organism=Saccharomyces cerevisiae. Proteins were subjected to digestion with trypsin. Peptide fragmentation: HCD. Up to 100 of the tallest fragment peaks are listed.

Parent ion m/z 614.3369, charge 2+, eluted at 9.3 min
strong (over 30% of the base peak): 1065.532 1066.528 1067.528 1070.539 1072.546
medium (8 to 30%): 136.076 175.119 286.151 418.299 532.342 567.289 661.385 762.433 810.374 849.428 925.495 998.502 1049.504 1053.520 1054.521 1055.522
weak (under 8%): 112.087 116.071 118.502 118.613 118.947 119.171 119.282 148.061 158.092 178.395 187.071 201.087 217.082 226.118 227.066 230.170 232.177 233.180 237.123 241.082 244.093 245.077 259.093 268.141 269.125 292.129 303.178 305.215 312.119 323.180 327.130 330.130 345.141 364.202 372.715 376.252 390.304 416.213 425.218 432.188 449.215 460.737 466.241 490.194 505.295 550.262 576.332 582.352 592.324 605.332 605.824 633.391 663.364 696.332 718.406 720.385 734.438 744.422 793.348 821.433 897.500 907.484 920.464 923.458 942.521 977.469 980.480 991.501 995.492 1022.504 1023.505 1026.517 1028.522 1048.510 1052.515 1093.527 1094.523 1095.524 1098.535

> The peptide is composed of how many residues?
It contains 7 residues.

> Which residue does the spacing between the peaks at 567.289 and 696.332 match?
Delta = 129.043; match: glutamate (E) (residue mass 129.043).

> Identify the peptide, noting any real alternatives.
(tmtpro)-LNETYQR 0.99

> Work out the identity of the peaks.
175.119 -> y1, 567.289 -> y4, 762.433 -> b4, 661.385 -> b3, 136.076 -> imm Y, 810.374 -> y6, 925.495 -> b5, 532.342 -> b2, 418.299 -> b1, 286.151 -> y2-NH3, 744.422 -> b4-H2O, 793.348 -> y6-NH3, 696.332 -> y5, 305.215 -> whole tag, 449.215 -> y3-NH3, 466.241 -> y3, 633.391 -> a3, 897.500 -> a5, 303.178 -> y2, 907.484 -> b5-H2O, 390.304 -> a1, 158.092 -> y1-NH3, 605.824 -> precursor-NH3++, 605.332 -> precursor-H2O++, 345.141 -> int(NET), 327.130 -> int(NET-H2O), 112.087 -> imm R-NH3, 734.438 -> a4, 550.262 -> y4-NH3

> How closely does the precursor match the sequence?
m/z (calc) = 614.3363; error = +1.0 ppm.

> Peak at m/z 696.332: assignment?
The annotation at m/z 696.332 is y5, which stands for the last 5 residues (ETYQR), charge 1+.